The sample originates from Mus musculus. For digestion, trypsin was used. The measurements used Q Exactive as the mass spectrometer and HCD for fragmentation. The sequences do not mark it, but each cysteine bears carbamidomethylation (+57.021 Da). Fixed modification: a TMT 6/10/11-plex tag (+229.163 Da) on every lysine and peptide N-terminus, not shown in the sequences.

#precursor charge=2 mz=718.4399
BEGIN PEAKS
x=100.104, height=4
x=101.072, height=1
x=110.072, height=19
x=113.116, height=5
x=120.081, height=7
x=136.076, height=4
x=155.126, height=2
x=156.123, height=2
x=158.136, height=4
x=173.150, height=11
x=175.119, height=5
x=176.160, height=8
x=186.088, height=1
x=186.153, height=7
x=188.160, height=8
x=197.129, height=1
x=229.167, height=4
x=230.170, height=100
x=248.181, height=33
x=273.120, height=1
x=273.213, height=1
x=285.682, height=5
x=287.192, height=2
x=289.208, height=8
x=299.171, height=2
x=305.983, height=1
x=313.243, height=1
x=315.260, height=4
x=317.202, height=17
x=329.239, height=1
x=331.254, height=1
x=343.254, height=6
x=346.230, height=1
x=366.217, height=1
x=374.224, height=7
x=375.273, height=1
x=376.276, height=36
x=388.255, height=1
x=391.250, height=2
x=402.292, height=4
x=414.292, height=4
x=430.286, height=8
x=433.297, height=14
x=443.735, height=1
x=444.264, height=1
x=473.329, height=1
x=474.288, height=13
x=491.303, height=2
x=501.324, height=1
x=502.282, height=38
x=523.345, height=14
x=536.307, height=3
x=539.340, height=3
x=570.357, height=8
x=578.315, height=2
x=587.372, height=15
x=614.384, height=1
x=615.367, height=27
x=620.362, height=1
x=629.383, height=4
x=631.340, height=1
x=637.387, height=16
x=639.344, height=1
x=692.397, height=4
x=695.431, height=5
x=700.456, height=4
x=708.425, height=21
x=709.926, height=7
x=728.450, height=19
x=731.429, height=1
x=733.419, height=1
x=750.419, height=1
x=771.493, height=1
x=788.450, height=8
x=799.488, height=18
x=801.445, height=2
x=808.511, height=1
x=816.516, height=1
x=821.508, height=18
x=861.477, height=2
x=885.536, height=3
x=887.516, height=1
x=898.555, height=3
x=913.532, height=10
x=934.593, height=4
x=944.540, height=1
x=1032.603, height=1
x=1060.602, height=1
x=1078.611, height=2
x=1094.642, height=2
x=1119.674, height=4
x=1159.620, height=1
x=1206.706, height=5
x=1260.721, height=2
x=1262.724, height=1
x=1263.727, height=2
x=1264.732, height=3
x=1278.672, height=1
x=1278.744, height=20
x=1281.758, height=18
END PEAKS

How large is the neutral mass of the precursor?
Multiplying (m/z − 1.00728) by 2 gives a neutral mass of 1434.865 Da.

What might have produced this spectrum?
{"SGQILANFK": "confident"}

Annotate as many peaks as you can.
imm(Q) = 101.072; imm(F) = 120.081; int(GQ) = 186.088; tag ion = 230.170; a(1) = 289.208; int(GQI) = 299.171; b(1) = 317.202; a(2) = 346.230; b(2) = 374.224; y(1) = 376.276; a(3) = 474.288; b(3) = 502.282; y(2) = 523.345; a(4) = 587.372; b(4) = 615.367; y(3)-NH3 = 620.362; y(3) = 637.387; a(5) = 700.456; y(4) = 708.425; p-NH3++ = 709.926; b(5) = 728.450; a(6) = 771.493; b(6) = 799.488; y(5) = 821.508; a(7) = 885.536; b(7) = 913.532; y(6) = 934.593; a(8) = 1032.603; b(8) = 1060.602; y(8) = 1119.674

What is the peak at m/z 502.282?
m/z 502.282 is assigned as b(3), that is, the first 3 residues (SGQ), charge 1+.